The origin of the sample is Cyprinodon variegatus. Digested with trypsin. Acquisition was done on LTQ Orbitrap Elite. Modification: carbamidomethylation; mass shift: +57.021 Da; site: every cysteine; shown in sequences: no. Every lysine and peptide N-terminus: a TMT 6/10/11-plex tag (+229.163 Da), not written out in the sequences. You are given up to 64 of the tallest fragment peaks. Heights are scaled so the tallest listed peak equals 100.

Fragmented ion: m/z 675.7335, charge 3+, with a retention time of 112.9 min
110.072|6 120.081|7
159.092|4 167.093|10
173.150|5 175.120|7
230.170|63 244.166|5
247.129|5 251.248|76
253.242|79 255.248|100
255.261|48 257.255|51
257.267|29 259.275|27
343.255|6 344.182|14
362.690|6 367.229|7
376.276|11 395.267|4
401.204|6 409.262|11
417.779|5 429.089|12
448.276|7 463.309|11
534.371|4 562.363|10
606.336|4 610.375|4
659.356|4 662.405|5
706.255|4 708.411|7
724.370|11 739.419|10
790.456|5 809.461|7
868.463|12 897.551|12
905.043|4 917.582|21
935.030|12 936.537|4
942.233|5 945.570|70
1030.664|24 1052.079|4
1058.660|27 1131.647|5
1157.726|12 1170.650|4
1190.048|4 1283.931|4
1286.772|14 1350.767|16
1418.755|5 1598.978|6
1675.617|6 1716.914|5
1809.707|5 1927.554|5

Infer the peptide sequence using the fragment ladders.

With a charge of 3+, the precursor at m/z 675.7335 amounts to 2024.179 Da as a neutral molecule.

y ions, from the C-terminus, starting at water plus a proton (19.018):
y1 376.276: +357.258 = K(+229.16)
y2 463.309: +87.033 = S
y3 610.375: +147.066 = F
y4 739.419: +129.044 = E
y5 868.463: +129.044 = E
End of the y ladder to MH+: 1156.72 = an unread stretch

Reading the b ions from the N-terminus, with a proton (1.007) as the start:
b(n) 945.570: +944.563 = an unread stretch
b(n) 1058.660: +113.090 = L/I
b(n) 1157.726: +99.066 = V
b(n) 1286.772: +129.046 = E

Partial sequence: <944.563>LVEEFSK. L stands for leucine or isoleucine, which have the same mass.

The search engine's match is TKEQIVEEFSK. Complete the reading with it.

944.563 = [TMT6plex]-TK[TMT6plex]EQ (calculated 944.570)
Total: 2024.176 Da calculated, 2024.179 Da from the precursor.

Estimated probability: 99%
Assigned peaks: immonium F at 120.081; cleaved tag at 230.170; y1 at 376.276; b3²⁺ at 409.262; y2 at 463.309; y3 at 610.375; b8²⁺ at 708.411; y4 at 739.419; y5 at 868.463; a4 at 917.582; b4 at 945.570; a5 at 1030.664; b5 at 1058.660; b6 at 1157.726; b7 at 1286.772